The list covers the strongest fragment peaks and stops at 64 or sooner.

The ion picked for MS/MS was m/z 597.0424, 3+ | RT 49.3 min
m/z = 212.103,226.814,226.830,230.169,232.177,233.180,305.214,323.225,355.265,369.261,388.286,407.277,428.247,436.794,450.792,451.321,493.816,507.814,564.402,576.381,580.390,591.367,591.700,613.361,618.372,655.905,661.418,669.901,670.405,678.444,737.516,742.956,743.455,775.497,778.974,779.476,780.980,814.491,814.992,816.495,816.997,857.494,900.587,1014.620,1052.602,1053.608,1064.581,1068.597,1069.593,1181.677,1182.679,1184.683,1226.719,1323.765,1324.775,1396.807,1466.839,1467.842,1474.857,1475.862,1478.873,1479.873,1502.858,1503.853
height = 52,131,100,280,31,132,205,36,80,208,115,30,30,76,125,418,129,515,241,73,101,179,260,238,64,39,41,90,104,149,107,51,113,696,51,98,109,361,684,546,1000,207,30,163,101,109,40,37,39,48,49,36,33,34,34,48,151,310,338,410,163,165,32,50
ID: (+304.21)-K(+304.21)YNPNLK(+304.21), 0.99
Modified residues: a TMTpro tag on the N-terminus, a TMTpro tag on K1 and a TMTpro tag on K7
Theoretical neutral mass: 1788.1079 Da
Error: -1.4 ppm
Matched intensity: 37%
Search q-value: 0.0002
Source protein: Large ribosomal subunit protein bL33 (rpmG, A0A1Z3N7D4)
Residues: 44-50
Order not shown by the fragments: none
What each peak is: 775.497 y4; 507.814 b3++; 451.321 y1; 591.700 precursor-NH3+++ isotope; 564.402 y2; 613.361 b5++; 369.261 b1++; 305.214 intact tag; 591.367 precursor-NH3+++; 1014.620 b3; 678.444 y3; 450.792 b2++; 1053.608 y6 isotope; 737.516 b1; 670.405 b6++ isotope; 1052.602 y6; 669.901 b6++; 661.418 y3-NH3

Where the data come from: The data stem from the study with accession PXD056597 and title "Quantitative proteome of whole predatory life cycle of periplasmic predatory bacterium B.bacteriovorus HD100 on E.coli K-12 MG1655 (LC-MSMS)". Sample from Bdellovibrio bacteriovorus HD100. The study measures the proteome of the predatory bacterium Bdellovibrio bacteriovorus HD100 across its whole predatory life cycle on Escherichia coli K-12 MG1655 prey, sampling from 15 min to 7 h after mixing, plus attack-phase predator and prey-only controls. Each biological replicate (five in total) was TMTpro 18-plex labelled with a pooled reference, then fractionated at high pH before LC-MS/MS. The proteins were cleaved with trypsin. The experiment used Orbitrap Fusion Lumos as its mass spectrometer.